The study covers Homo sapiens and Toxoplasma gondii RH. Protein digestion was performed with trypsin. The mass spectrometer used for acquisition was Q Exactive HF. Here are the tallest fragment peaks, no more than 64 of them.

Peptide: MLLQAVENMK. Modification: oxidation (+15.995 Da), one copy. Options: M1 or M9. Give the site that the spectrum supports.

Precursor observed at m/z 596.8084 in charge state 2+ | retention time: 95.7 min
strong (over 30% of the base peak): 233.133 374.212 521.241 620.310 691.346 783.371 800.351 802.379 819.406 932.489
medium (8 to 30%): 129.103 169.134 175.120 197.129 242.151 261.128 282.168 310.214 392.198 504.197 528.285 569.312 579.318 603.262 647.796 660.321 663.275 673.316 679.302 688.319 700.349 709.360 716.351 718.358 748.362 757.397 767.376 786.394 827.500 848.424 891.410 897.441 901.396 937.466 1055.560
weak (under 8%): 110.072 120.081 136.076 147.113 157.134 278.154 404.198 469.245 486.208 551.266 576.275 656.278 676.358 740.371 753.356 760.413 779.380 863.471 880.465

It is M1, and not M9, that fits y6 at 691.346, y7 at 819.406 and y8 at 932.489. Assigned site M1: M[+15.9949]LLQAVENMK.

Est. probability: 0.99
Explained peaks: 147.113 [y1], 278.154 [y2], 392.198 [y3], 521.241 [y4], 620.310 [y5], 691.346 [y6], 819.406 [y7], 932.489 [y8], 261.128 [b2], 374.212 [b3], 129.103 [y1-H2O], 802.379 [y7-NH3], 197.129 [b2-CH4SO], 310.214 [b3-CH4SO], 233.133 [a2], 242.151 [int LQ]